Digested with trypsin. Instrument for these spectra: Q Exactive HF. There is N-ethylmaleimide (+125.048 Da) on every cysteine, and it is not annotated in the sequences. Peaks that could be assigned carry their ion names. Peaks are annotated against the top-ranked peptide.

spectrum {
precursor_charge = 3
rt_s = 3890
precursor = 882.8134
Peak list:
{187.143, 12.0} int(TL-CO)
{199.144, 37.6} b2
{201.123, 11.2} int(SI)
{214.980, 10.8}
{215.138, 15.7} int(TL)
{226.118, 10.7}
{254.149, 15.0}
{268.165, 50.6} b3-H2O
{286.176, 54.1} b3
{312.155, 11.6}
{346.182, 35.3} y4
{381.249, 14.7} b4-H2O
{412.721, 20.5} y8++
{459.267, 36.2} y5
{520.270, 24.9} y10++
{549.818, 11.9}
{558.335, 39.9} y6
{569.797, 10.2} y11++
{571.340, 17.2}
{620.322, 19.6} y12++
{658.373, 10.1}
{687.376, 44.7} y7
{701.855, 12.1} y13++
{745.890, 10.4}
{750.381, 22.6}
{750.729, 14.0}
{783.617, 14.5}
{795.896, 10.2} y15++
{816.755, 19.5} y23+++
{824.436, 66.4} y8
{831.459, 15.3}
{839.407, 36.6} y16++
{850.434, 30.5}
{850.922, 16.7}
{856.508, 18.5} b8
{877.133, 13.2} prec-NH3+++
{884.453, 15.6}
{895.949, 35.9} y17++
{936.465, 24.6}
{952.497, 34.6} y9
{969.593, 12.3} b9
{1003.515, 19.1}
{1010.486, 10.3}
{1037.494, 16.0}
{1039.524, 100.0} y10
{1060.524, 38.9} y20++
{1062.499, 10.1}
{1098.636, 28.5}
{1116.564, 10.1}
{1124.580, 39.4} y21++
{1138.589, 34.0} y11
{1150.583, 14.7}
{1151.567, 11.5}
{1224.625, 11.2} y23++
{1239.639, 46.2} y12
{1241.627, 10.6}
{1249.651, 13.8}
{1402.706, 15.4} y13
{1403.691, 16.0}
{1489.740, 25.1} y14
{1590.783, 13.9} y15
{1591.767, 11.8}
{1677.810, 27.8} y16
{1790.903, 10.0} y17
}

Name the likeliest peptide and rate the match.
1. VVSIKDTLISTSYTVSQHEVLGGGR (good, 90%)